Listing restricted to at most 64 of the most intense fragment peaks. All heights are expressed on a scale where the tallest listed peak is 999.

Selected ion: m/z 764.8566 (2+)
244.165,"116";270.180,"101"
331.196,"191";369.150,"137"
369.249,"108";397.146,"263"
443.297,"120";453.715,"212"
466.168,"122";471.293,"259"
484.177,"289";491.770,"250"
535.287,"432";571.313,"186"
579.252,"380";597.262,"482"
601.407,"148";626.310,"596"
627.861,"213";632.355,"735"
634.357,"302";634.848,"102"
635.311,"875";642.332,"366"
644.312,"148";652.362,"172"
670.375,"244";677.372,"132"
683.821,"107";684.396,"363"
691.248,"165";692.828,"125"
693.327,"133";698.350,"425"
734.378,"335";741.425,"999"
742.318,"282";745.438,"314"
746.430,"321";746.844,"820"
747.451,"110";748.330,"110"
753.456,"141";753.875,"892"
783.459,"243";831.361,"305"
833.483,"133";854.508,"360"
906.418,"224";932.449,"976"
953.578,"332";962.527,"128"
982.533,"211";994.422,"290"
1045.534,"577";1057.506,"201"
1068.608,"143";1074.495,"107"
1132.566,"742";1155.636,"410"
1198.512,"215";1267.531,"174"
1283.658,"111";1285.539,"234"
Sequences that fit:
  SGDHSLYAYGFSPK, 0.99
Formula: C70H97N17O22; Precursor mass error: -0.5 ppm; Matched intensity: 44%; Bond coverage: 9 of 13; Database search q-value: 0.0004; Measured neutral mass: 1527.699 Da
Fragment annotation:
244.165	y2
331.196	y3
369.150	a4
397.146	b4
466.168	b5-H2O
484.177	b5
535.287	y5
579.252	b6-H2O
597.262	b6
626.310	y11-H2O++
635.311	y11++
683.821	y12-H2O++
692.828	y12++
693.327	y12++ isotope
698.350	y6
742.318	b7-H2O
831.361	b8
932.449	y8
994.422	b9
1045.534	y9
1132.566	y10
1198.512	b11
1267.531	b12-H2O
1285.539	b12

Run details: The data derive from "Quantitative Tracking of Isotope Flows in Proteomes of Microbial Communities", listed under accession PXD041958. Recorded for this sample: organism: acid mine drainage microbial community; material: biofilm; time: time point 0; setting: laboratory bioreactor, 40 °C, aerobic. Digestion enzyme: trypsin. The instrument was LTQ Orbitrap Velos, and the fragmentation method was CID.